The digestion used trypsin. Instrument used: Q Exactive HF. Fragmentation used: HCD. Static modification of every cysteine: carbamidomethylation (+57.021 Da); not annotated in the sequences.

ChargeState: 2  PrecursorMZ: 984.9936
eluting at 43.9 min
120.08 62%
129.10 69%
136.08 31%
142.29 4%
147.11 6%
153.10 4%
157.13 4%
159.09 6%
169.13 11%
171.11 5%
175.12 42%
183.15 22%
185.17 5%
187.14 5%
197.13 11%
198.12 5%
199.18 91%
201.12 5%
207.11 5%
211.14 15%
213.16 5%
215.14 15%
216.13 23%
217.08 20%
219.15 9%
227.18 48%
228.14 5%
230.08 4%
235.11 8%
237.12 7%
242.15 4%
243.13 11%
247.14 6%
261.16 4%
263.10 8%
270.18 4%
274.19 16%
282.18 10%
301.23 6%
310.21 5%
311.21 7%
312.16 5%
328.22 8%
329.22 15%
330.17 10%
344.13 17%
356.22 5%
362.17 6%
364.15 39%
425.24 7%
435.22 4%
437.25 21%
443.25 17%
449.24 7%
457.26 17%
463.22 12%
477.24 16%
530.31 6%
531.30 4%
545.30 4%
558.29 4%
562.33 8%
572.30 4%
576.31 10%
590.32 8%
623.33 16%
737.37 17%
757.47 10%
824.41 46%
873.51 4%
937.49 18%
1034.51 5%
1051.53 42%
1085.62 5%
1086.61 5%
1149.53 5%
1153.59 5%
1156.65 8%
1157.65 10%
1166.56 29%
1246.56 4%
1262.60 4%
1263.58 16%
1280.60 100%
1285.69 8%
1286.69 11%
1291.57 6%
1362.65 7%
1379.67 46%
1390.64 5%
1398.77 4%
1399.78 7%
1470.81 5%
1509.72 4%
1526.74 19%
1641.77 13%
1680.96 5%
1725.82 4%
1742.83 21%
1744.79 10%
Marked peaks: 175.12 is y1 +R, 274.19 is y2 +V, 437.25 is y3 +Y, 623.33 is y4 +W, 737.37 is y5 +N, 824.41 is y6 +S, 937.49 is y7 +L, 1051.53 is y8 +N, 1166.56 is y9 +D, 1280.60 is y10 +N, 1379.67 is y11 +V, 1526.74 is y12 +F, 1641.77 is y13 +D, 1742.83 is y14 +T, 227.18 is b2 +LI, 328.22 is b3 +T, 443.25 is b4 +D, 590.32 is b5 +F, 1034.51 is y8-NH3, 1149.53 is y9-NH3, 1262.60 is y10-H2O, 1263.58 is y10-NH3, 1362.65 is y11-NH3, 1509.72 is y12-NH3, 310.21 is b3-H2O, 425.24 is b4-H2O, 572.30 is b5-H2O, 199.18 is a2, 187.14 is internal-IT-CO, 197.13 is internal-IT-H2O, 201.12 is internal-LS, 215.14 is internal-IT, 217.08 is internal-TD, 219.15 is internal-FV-CO, 228.14 is internal-NL, 230.08 is internal-ND, 235.11 is internal-DF-CO, 247.14 is internal-FV, 263.10 is internal-DF, 312.16 is internal-ITD-H2O, 330.17 is internal-ITD, 362.17 is internal-DFV, 364.15 is internal-TDF, 463.22 is internal-TDFV, 477.24 is internal-ITDF, 120.08 is F immonium, 136.08 is Y immonium, 159.09 is W immonium
Proposed peptide: LITDFVNDNLSNWYVR
How sure: very high, 99%
Formula: C90H133N23O27 | Theoretical neutral mass: 1967.9741 Da | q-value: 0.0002 | Stretches of unproven order: none